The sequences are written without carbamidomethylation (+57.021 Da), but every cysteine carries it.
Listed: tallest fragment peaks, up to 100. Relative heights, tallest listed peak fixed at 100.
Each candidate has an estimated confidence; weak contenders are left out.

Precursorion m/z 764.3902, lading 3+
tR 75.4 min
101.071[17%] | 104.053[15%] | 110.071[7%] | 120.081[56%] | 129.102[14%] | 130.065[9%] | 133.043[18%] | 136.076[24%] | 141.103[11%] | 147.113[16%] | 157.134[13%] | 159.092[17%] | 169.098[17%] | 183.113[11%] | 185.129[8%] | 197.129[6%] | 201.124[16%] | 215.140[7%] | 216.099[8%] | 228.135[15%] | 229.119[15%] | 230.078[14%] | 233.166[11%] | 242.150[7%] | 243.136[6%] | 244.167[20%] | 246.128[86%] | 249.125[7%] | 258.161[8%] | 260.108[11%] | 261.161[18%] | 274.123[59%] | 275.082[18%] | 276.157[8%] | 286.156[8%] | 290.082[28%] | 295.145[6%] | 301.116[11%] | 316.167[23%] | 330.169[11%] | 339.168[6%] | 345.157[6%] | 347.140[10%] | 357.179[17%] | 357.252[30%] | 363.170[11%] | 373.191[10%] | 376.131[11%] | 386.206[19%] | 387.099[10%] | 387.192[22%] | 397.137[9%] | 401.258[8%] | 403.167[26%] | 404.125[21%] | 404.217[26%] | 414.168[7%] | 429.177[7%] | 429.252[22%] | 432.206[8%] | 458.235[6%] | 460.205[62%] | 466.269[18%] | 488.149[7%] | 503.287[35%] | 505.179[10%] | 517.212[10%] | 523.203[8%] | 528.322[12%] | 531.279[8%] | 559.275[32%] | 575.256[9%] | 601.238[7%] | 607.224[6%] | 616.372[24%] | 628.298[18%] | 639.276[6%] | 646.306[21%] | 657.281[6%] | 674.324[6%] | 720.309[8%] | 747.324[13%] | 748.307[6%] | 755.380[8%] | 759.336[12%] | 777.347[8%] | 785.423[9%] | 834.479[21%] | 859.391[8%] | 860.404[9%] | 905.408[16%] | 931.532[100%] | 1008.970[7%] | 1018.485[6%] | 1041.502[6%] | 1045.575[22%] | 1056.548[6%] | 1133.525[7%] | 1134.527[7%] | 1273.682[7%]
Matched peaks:
147.113 → y1+ +K
276.157 → y2+ +E
404.217 → y3+ +Q
503.287 → y4+ +V
616.372 → y5+ +L
834.479 → y7+ +AF
931.532 → y8+ +P
466.269 → y8++
1045.575 → y9+ +N
1273.682 → y11+ +DL
274.123 → b2+ +CI
460.205 → b3+ +W
559.275 → b4+ +V
646.306 → b5+ +S
777.347 → b6+ +M
905.408 → b7+ +Q
1018.485 → b8+ +L
1133.525 → b9+ +D
129.102 → y1-H2O+
386.206 → y3-H2O+
387.192 → y3-NH3+
628.298 → b5-H2O+
759.336 → b6-H2O+
133.043 → a1+
246.128 → a2+
432.206 → a3+
531.279 → a4+
141.103 → int(PA-CO)
169.098 → int(PA)
201.124 → int(LD-CO)
228.135 → int(LN)
229.119 → int(LD)
233.166 → int(FL-CO)
242.150 → int(QL)
258.161 → int(WV-CO)
260.108 → int(MQ)
261.161 → int(FL)
286.156 → int(WV)
316.167 → int(PAF)
347.140 → int(SMQ)
357.179 → int(QLD)
373.191 → int(WVS)
429.252 → int(PAFL)
528.322 → int(PAFLV)
101.071 → immonium Q
104.053 → immonium M
120.081 → immonium F
159.092 → immonium W
1134.527 → b9+ isotope
Leading candidate: CIWVSMQLDLNPAFLVQEK 99%
Calculated mass: 2290.1490 Da
Precursor error: -0.1 ppm
Bonds covered: 16 of 18

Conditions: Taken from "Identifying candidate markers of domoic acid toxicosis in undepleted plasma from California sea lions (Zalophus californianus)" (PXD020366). The sample was sourced from Zalophus californianus. The enzyme used for digestion was trypsin. Data were collected on Orbitrap Fusion Lumos.